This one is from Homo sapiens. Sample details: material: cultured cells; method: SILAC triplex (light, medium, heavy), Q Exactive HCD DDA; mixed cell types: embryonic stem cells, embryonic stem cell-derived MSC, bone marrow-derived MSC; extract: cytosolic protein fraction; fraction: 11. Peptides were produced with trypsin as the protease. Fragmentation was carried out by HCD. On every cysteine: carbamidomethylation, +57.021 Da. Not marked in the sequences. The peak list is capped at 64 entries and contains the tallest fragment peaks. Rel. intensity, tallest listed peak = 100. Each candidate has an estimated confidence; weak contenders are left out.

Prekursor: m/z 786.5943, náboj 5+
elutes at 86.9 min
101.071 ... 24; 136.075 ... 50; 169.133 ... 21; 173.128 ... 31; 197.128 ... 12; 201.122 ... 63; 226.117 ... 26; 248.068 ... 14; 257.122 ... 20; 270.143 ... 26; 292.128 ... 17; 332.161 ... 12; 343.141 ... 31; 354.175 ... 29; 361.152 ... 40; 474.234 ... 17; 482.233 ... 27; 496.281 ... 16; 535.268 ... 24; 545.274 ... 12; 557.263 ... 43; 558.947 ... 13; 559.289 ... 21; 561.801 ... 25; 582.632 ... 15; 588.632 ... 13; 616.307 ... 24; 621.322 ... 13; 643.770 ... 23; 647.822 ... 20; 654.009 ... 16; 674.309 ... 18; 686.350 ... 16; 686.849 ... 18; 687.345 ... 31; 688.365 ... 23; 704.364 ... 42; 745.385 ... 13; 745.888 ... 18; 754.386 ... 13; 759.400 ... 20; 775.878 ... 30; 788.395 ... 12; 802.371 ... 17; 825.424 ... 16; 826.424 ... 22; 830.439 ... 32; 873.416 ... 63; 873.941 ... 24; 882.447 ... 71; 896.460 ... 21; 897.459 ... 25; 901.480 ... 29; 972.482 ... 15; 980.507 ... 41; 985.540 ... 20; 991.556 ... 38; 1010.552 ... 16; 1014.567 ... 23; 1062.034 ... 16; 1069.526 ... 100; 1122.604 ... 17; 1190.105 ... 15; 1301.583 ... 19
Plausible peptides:
* (carb)-RPLEQQQPHHIPTSAPVYQQPQQQPVAQSYGGYK (prob. 0.90)
Mods: carbamylation on the N-terminus | Source protein: LIM and SH3 domain protein 1 (LASP1, Q14847) | Location: 154-187 | Precursor neutral mass: 3927.935 Da | Order not shown by the fragments: R1-H10, P12-A15, P16-V17, P21-Q24, S29-K34
Ions assigned:
  101.071 immonium Q
  136.075 immonium Y
  354.175 int. QQP
  482.233 int. QQQP
  535.268 y10++
  588.632 b15+++
  616.307 int. PVYQQ
  647.822 b10++
  654.009 b17+++
  674.309 y6+
  704.364 b11++
  775.878 y14++
  802.371 y7+
  873.416 y8+
  873.941 b15-NH3++
  882.447 b15++
  972.482 y9+
  980.507 b17++
  1062.034 b18++
  1069.526 y10+
  1190.105 b20++